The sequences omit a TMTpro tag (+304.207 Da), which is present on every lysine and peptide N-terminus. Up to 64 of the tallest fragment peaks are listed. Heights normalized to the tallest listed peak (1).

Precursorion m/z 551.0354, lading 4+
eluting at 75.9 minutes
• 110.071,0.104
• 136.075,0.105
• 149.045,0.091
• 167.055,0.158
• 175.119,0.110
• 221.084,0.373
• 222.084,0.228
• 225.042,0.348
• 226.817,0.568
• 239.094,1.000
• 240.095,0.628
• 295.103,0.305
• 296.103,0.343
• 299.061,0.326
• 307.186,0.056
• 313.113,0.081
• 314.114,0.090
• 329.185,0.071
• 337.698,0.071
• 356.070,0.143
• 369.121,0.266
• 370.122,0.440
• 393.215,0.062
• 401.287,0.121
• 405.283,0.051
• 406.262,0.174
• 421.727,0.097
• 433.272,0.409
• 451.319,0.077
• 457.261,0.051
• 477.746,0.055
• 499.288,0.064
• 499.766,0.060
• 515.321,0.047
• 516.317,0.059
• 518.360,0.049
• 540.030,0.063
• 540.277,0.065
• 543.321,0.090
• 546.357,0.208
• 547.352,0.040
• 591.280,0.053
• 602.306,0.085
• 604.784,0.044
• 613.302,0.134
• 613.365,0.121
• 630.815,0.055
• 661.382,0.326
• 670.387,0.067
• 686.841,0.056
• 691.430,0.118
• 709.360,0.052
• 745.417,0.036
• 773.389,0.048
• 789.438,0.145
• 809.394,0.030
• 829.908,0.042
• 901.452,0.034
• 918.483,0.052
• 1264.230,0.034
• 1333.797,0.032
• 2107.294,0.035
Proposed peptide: THNQGVFDVYTPDILR and a sodium ion in place of a proton (+21.982 Da), position not fixed by the fragments
How sure: probable
Also possible: none found
Observed mass: 2200.112 Da
Peaks accounted for: 175.119 [y(1) +R] | 401.287 [y(3) +IL] | 516.317 [y(4) +D] | 613.365 [y(5) +P] | 307.186 [y(5)++] | 630.815 [y(10)++] | 829.908 [y(14)++] | 406.262 [b(1) +T] | 543.321 [b(2) +H] | 329.185 [b(3)++ +N] | 393.215 [b(4)++ +Q] | 421.727 [b(5)++ +G] | 613.302 [b(8)++ +VFD[Cation:Na]] | 499.288 [y(4)-NH3] | 604.784 [b(8)-NH3++] | 515.321 [a(2)] | 110.071 [H immonium] | 136.075 [Y immonium]

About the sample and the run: Enzymatic digestion was performed using trypsin. Measured on Orbitrap Fusion Lumos.